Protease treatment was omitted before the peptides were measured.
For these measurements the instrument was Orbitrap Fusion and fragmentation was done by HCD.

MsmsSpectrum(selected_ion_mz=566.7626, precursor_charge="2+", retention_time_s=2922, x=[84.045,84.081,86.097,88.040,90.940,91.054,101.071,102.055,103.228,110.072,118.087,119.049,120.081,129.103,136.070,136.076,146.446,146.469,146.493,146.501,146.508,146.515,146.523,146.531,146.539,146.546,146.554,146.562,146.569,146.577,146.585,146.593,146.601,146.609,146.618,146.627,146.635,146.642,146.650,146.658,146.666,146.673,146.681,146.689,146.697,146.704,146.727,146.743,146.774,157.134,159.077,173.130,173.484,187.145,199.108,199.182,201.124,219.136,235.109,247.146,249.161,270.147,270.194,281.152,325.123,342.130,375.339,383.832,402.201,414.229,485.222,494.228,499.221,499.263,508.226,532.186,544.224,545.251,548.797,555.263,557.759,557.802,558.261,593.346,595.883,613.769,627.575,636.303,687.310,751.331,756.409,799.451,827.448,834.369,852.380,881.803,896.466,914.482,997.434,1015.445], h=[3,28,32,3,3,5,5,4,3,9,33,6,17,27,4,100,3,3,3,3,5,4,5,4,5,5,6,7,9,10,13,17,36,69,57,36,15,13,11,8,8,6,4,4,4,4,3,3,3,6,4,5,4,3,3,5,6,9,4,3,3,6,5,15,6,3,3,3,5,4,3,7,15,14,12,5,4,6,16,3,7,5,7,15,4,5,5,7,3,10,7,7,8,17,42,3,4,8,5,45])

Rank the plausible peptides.
KSADFSDTYV - 98%

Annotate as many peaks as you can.
84.081 imm(K-NH3); 88.040 imm(D); 118.087 y1+; 120.081 imm(F); 136.076 imm(Y); 199.108 b2-NH3+; 270.147 b3-NH3+; 281.152 y2+; 402.201 b4+; 499.221 b9-H2O++; 508.226 b9++; 557.759 precursor-H2O++; 558.261 precursor-H2O++ isotope; 636.303 b6+; 751.331 b7+; 834.369 b8-H2O+; 852.380 b8+; 997.434 b9-H2O+; 1015.445 b9+

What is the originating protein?
Zinc finger homeobox protein 4 (ZFHX4, Q86UP3), residues 3337 to 3346.